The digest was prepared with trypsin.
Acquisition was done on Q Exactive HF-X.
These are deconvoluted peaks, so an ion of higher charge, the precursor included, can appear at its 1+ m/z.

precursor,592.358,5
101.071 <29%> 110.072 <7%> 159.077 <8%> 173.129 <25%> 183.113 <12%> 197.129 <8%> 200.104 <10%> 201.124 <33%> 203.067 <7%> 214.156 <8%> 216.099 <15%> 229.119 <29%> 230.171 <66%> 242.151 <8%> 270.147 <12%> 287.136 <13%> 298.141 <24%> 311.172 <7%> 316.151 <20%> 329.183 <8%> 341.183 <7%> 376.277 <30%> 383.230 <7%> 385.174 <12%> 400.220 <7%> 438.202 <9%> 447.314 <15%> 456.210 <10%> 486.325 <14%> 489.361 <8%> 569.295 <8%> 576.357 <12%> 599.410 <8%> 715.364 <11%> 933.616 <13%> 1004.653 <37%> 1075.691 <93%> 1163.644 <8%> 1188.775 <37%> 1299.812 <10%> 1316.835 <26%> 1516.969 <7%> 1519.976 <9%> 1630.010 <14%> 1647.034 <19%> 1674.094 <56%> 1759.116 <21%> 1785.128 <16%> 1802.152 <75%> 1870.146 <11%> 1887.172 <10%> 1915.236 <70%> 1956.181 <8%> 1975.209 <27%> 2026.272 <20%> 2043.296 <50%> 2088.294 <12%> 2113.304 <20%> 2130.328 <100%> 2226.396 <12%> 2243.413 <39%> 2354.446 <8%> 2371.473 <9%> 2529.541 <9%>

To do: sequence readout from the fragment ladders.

Charge 5+ and m/z 592.358 put the neutral mass of the precursor at 2956.754 Da.

The y ladder begins at 19.018 (water plus a proton) and is read from the C-terminus:
y1 376.277: +357.259 = K(+229.16)
y2 447.314: +71.037 = A
y3 576.357: +129.043 = E
y4 933.616: +357.259 = K(+229.16)
y5 1004.653: +71.037 = A
y6 1075.691: +71.038 = A
y7 1188.775: +113.084 = L/I
y8 1316.835: +128.060 = Q
y9 1674.094: +357.259 = K(+229.16)
y10 1802.152: +128.058 = Q
y11 1915.236: +113.084 = L/I
y12 2043.296: +128.060 = Q
y13 2130.328: +87.032 = S
y14 2243.413: +113.085 = L/I
y15 2371.473: +128.060 = Q
y17 2529.541: +158.068 = a gap that could be A + S, or G + T
From the last y ion up to MH+: 428.22 = a gap, not read here

b-ion series, N-terminus onward, starting at 1.007 (a proton):
b2 229.119: +228.112 = a gap that could be D + L/I, or E + V, or M + P
b3 316.151: +87.032 = S
b ion 715.364: +399.213 = a gap, not read here

Across the two ladders, b 316.151 to the complement of y 2529.541: 113.08 = L/I

What the steps support is <228.112>SL<158.068>QLSQLQK(tmt)QLAAK(tmt)EAK(tmt); they leave the rest open. L stands for leucine or isoleucine, which have the same mass.

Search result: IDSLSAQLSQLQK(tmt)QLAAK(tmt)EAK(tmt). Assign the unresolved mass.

228.112 Da is ID, whose residues add up to 228.111.
158.068 Da is SA, whose residues add up to 158.069.
Total: 2956.753 Da calculated, 2956.754 Da from the precursor.

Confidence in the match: near certain, 99%
Fragment matches: 101.071 = immonium Q; 159.077 = int(SA); 200.104 = int(AQ); 201.124 = a2; 203.067 = int(DS); 214.156 = int(QL-CO); 216.099 = int(SQ); 229.119 = b2; 230.171 = cleaved tag; 242.151 = int(QL); 287.136 = int(SAQ); 298.141 = b3-H2O; 311.172 = int(QLS-H2O); 316.151 = b3; 329.183 = int(QLS); 376.277 = y1; 400.220 = int(LSAQ); 447.314 = y2; 486.325 = int(QK(tmt)); 569.295 = b6-H2O; 576.357 = y3; 599.410 = int(LQK(tmt)); 715.364 = b7; 933.616 = y4; 1004.653 = y5; 1075.691 = y6; 1188.775 = y7; 1299.812 = y8-NH3; 1316.835 = y8; 1674.094 = y9; 1785.128 = y10-NH3; 1802.152 = y10; 1915.236 = y11; 2026.272 = y12-NH3; 2043.296 = y12; 2113.304 = y13-NH3; 2130.328 = y13; 2226.396 = y14-NH3; 2243.413 = y14; 2354.446 = y15-NH3; 2371.473 = y15; 2529.541 = y17